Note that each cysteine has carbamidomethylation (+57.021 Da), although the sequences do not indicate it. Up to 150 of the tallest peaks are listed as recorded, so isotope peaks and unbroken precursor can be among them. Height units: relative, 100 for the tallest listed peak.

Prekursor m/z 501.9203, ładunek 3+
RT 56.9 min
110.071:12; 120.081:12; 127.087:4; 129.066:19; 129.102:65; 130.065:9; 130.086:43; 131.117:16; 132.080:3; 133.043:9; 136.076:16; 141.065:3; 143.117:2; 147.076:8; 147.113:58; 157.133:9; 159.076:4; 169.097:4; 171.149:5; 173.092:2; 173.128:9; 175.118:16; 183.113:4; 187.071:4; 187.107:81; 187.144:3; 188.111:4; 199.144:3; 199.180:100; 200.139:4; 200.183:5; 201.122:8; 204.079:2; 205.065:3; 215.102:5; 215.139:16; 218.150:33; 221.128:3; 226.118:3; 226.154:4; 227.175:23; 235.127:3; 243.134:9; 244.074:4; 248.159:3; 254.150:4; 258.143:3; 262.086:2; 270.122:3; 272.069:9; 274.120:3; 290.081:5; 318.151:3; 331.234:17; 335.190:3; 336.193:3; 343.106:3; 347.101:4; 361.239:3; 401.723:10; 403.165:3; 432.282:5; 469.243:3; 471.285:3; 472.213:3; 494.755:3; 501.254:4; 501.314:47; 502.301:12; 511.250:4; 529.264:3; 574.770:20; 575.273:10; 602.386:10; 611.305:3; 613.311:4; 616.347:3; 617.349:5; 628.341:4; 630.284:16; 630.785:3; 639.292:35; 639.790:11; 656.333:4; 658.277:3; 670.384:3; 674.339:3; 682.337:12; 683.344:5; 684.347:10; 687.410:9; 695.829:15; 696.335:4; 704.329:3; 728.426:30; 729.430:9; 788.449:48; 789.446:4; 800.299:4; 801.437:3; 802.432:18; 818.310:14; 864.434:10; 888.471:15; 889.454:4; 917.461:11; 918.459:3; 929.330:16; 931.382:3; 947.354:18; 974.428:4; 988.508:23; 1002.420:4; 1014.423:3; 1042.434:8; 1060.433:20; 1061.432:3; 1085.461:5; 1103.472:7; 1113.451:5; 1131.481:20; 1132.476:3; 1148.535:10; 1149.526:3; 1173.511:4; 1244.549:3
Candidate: LLECADDRAELAK [high]
Theoretical neutral mass: 1502.7399 Da | Mass error: -0.5 ppm | Share of listed intensity explained: 43% | Backbone bonds with an ion: 10 of 12 | Observed mass: 1502.739 Da | Residues whose order the peaks leave open: R8-E10
Ion assignments:
199.180: a2
129.102: y1-H2O
147.113: y1
130.086: y1-NH3
639.292: y11²⁺
218.150: y2
227.175: b2
988.508: y9
574.770: y10²⁺
802.432: y7
331.234: y3
630.284: y11-H2O²⁺
695.829: y12²⁺
917.461: y8
639.790: y11²⁺ iso1
401.723: y7²⁺
575.273: y10²⁺ iso1
1148.535: y10
133.043: immonium C(cam)
687.410: y6
201.122: y2-NH3
200.183: a2 iso1
696.335: y12²⁺ iso1
200.139: y2-H2O
347.101: int(CAD)
1173.511: b10
630.785: y11-H2O²⁺ iso1
472.213: int(DRAE)
670.384: y6-NH3
494.755: y9²⁺
918.459: y8 iso1
403.165: int(LEC)

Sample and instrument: Digestion enzyme: trypsin. Mass spectrometer used: Q Exactive Plus.